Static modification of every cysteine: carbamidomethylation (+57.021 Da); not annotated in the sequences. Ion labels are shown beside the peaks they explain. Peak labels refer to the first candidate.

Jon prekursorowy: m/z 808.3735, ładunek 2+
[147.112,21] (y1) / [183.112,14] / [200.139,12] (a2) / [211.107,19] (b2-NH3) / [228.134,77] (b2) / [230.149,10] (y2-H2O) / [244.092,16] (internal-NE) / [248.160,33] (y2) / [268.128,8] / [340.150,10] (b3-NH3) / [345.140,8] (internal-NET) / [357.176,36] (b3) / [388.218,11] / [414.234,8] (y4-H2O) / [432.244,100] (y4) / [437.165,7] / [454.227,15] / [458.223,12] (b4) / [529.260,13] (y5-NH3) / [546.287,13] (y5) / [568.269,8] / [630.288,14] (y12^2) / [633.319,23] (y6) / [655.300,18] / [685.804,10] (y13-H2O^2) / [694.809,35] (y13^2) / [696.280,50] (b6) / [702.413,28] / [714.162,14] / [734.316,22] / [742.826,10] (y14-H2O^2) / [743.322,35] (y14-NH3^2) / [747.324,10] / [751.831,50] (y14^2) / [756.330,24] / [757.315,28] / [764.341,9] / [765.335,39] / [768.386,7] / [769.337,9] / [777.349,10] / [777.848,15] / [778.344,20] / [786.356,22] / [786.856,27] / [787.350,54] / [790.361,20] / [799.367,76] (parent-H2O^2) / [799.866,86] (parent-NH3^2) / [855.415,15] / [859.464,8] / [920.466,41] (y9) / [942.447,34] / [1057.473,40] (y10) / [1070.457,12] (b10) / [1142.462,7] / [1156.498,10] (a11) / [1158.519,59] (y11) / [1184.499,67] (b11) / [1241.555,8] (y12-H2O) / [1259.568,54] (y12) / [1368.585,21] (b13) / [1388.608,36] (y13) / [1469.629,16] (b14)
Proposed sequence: LNETTDSSISNPSTK with a sodium ion in place of a proton (+21.982 Da); the site is not settled
Match confidence: 90%
Neutral mass: 1614.732 Da

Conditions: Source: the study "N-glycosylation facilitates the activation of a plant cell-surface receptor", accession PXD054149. Organism: Arabidopsis thaliana. MIK2-HA immunopurified from 35S::MIK2-HA seedlings with anti-HA agarose, SDS-PAGE gel band in-gel trypsin digestion; nano-LC C18 60-min gradient, Orbitrap Fusion Lumos DDA with HCD-product-dependent EThcD for glycopeptides. Recorded for this sample: material: seedlings, MIK2-HA gel band; genotype: 35S::MIK2-HA overexpression; time: 2 weeks; medium: 1/2 MS plates; extract: anti-HA immunoprecipitation, in-gel trypsin digest. Digested with trypsin. Spectra from Orbitrap Fusion Lumos, fragmentation method HCD.